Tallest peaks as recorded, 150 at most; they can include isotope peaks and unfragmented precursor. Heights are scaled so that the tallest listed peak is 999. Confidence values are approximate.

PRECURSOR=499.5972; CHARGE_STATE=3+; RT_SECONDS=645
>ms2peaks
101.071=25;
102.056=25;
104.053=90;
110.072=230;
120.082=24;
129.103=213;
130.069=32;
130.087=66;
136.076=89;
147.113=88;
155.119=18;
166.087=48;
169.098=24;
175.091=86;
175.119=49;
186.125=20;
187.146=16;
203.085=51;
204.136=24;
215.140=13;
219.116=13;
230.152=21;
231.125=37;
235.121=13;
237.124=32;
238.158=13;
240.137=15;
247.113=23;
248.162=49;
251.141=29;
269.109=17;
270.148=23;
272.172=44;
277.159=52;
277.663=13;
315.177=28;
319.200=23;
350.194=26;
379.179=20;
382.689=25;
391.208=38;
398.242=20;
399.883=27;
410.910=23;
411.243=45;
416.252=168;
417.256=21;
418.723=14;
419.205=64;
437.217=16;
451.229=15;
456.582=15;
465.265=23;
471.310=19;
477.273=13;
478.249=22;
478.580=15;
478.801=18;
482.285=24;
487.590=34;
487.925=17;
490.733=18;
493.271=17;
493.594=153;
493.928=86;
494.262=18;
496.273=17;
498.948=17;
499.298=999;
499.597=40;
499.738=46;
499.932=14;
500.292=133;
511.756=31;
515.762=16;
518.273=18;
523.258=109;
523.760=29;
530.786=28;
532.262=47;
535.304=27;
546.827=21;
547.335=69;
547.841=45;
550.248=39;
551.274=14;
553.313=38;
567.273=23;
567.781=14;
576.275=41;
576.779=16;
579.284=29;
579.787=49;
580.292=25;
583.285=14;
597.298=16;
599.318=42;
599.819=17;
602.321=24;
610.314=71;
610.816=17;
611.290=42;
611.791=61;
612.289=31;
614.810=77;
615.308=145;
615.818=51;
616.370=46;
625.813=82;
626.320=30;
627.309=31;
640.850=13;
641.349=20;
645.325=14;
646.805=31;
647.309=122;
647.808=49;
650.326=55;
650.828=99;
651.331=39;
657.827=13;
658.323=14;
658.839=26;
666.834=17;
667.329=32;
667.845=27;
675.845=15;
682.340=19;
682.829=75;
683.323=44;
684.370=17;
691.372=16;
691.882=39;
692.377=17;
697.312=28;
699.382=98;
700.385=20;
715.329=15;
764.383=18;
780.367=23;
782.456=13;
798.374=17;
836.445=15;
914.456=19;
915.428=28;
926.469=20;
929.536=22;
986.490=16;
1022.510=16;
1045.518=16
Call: EGIHMFTKHPATK
Probability: 99%
Modifications: none; Formula: C67H105N19O18S; Monoisotopic mass: 1495.7606 Da; Share of listed intensity explained: 30%; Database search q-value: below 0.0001; Protein: FIST N domain protein (MMP1305, Q6LXP4); Neutral mass: 1495.770 Da; Order taken from the database: G2-I3, T7-K8
Fragment matches: a1 at 102.056; imm. M at 104.053; imm. H at 110.072; imm. F at 120.082; y1-18 at 129.103; y1-17 at 130.087; y1 at 147.113; y2-18 at 230.152; y2 at 248.162; internal PAT at 270.148; y5(2+) at 277.159; y5(2+)+i at 277.663; y3 at 319.200; y4-18 at 398.242; y10(3+) at 399.883; y4 at 416.252; y4+i at 417.256; b4-18 at 419.205; b4 at 437.217; y12(3+) at 456.582; y8(2+) at 465.265; precursor-18(3+) at 493.594; precursor-18(3+)+i at 493.928; precursor-18(3+)+2i at 494.262; precursor(3+) at 499.597; precursor(3+)+i at 499.932; y9(2+) at 530.786; b9-18(2+) at 532.262; y5-18 at 535.304; b5-18 at 550.248; y5 at 553.313; y10(2+) at 599.318; y10(2+)+i at 599.819; b12-18(2+) at 666.834; b12-17(2+) at 667.329; b12(2+) at 675.845; y12(2+) at 684.370; b6-18 at 697.312; b6 at 715.329; y7 at 782.456; b7-18 at 798.374; b8-18 at 926.469; y8 at 929.536

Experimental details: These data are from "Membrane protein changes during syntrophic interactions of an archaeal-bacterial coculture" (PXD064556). Species in the dataset: Nitratidesulfovibrio vulgaris str. Hildenborough and Methanococcus maripaludis S2. Digestion: trypsin. The measurements used Orbitrap Exploris 480 as the mass spectrometer and HCD for fragmentation.